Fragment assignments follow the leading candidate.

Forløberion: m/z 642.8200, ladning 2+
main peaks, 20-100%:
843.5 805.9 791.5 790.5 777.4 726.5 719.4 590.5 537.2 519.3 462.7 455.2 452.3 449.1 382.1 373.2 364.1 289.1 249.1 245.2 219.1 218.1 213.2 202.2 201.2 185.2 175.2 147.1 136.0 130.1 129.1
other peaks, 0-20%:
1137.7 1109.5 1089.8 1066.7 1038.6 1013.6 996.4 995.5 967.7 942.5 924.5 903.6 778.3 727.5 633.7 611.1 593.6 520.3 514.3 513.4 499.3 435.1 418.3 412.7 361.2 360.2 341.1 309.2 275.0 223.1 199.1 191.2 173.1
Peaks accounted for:
y1-H2O: 129.1
imm(Y): 136.0
y1: 147.1
a2: 191.2
b2-H2O: 201.2
b2: 219.1
b3-H2O: 364.1
b3: 382.1
y8^2: 452.3
y4: 519.3
y4+i: 520.3
y5: 590.5
p-H2O^2: 633.7
y6: 719.4
y7: 790.5
y7+i: 791.5
y8: 903.6
y9: 1066.7
Best match: MSYIAEAPM[Oxidation]KK
Conf.: very high, 99%
Theoretical neutral mass: 1283.6254 Da
Precursor error: +0.1 ppm
Matched intensity: 42%
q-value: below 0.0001
From protein: Histidine triad (HIT) protein (MSMEI_2858, I7G0X1)
Protein positions: 29-39
Observed mass: 1283.625 Da

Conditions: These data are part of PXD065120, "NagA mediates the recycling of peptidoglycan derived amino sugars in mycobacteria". The sample originates from Mycolicibacterium smegmatis. Whole-cell proteomics of Mycobacterium smegmatis wild type and a nagA deletion mutant grown in 7H9 medium to mid-exponential phase. The study asks how loss of the GlcNAc-6-P deacetylase NagA changes cell wall related protein abundance. Sample conditions: material: whole cells; medium: Middlebrook 7H9; time: mid-exponential phase (OD600 0.8); genotype: wild type. The enzyme used for digestion was trypsin. Acquisition was done on Orbitrap Fusion. Fragment m/z values are accurate only to about 0.5.